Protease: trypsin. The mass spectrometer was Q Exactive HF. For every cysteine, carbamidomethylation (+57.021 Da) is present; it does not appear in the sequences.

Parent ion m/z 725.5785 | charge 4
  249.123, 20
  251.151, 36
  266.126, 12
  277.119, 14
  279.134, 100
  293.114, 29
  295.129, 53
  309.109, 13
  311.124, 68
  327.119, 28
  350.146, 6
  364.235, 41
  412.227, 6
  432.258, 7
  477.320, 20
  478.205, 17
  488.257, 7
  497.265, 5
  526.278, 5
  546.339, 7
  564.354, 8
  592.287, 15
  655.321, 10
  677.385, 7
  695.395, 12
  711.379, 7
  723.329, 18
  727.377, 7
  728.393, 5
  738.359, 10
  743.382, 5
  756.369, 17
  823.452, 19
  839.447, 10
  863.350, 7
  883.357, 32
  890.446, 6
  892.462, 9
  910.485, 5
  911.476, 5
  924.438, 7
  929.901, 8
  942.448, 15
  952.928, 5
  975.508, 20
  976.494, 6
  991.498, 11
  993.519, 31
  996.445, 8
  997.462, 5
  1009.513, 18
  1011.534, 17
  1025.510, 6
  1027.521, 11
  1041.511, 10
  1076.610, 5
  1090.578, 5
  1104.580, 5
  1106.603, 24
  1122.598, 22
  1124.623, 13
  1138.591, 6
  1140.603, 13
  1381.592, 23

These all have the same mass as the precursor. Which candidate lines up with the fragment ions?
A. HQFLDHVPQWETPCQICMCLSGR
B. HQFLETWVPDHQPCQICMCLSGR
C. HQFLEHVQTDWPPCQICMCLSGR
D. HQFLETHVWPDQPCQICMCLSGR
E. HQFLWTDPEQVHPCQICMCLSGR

The answer is HQFLETWVPDHQPCQICMCLSGR, option B.

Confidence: very high, 99%
Identified fragments: 266.126 -> b2; 432.258 -> y4; 526.278 -> b4; 592.287 -> y5; 655.321 -> b5; 723.329 -> y6; 738.359 -> b6-18; 756.369 -> b6; 883.357 -> y7; 924.438 -> b7-18; 929.901 -> y15^2+; 942.448 -> b7; 996.445 -> y8; 1041.511 -> b8; 1381.592 -> y11